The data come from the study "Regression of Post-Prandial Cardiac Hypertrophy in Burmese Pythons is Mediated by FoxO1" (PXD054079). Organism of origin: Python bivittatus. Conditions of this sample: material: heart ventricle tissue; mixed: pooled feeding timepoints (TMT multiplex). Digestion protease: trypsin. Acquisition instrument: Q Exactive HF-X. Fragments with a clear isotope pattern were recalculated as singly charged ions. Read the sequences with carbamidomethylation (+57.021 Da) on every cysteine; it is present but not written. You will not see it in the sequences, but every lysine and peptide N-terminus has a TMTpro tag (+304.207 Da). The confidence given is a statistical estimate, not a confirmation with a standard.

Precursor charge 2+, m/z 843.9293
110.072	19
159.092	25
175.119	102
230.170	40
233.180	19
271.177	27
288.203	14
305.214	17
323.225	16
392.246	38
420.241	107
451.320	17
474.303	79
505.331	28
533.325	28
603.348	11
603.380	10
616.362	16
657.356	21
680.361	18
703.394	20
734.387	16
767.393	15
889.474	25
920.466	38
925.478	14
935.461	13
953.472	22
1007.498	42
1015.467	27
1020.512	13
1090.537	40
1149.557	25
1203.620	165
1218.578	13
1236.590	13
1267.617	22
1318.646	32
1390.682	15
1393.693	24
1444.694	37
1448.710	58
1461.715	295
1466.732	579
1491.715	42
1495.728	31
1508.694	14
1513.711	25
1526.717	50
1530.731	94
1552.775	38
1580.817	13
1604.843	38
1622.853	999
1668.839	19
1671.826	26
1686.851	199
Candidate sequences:
#1 DLM[Oxidation]SWMESVIR - near certain
Mods: oxidation on M3 | Error: -0.1 ppm | Share of listed intensity explained: 31% | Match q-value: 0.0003 | Source protein: Spectrin beta chain, erythrocytic-like (LOC103067093, A0A9F2WA83) | Neutral mass: 1685.844 Da
Peak assignments: 159.092 imm W | 175.119 y1 | 271.177 y2-17 | 288.203 y2 | 305.214 whole tag | 392.246 a1 | 420.241 b1 | 474.303 y4 | 505.331 a2 | 533.325 b2 | 603.348 y5 | 616.362 b3-64 | 680.361 b3 | 703.394 b4-64 | 734.387 y6 | 767.393 b4 | 889.474 b5-64 | 920.466 y7 | 925.478 a5 | 935.461 b5-18 | 953.472 b5 | 1007.498 y8 | 1020.512 b6-64 | 1090.537 y9-64 | 1149.557 b7-64 | 1203.620 y10-64 | 1236.590 b8-64 | 1267.617 y10 | 1686.851 precursor